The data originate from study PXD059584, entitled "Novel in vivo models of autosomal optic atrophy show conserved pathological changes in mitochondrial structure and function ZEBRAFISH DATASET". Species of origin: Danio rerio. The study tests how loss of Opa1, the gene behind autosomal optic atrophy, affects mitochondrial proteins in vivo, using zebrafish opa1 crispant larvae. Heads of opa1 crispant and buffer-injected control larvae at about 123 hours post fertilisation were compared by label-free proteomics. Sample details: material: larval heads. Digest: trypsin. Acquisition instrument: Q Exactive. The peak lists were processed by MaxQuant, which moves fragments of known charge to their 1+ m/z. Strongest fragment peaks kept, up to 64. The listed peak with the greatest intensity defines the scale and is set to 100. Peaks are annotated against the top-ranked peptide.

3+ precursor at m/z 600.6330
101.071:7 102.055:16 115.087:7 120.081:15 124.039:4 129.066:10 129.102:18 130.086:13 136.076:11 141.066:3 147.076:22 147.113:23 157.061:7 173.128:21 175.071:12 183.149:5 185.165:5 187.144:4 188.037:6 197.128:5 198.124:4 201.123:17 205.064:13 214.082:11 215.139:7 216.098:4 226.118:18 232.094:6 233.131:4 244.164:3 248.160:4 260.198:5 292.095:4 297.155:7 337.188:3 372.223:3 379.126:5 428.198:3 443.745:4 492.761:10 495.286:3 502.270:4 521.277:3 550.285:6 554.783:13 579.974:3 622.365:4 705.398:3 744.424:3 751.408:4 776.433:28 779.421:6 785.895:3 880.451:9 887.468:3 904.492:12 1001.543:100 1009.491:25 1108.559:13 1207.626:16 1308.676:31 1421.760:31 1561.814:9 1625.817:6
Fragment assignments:
ion	m/z
y1	147.113
y2	248.160
y5	622.365
y6	751.408
y7	880.451
y8	1009.491
y9	1108.559
y9^2	554.783
y10	1207.626
y11	1308.676
y12	1421.760
y14	1625.817
b2	175.071
b3	232.094
b4	379.126
y1-H2O	129.102
y1-NH3	130.086
y14-CH4SO	1561.814
b2-H2O	157.061
b3-H2O	214.082
a2	147.076
internal SGM[Oxidation]	292.095
imm. E	102.055
imm. F	120.081
Suggested sequence: SSGM[Oxidation]LTVVEEEARFTK, probability 0.99
Calculated mass: 1798.8771 Da | Error: +0.0 ppm | Share of listed intensity explained: 46% | Backbone bonds with an ion: 12 of 15 | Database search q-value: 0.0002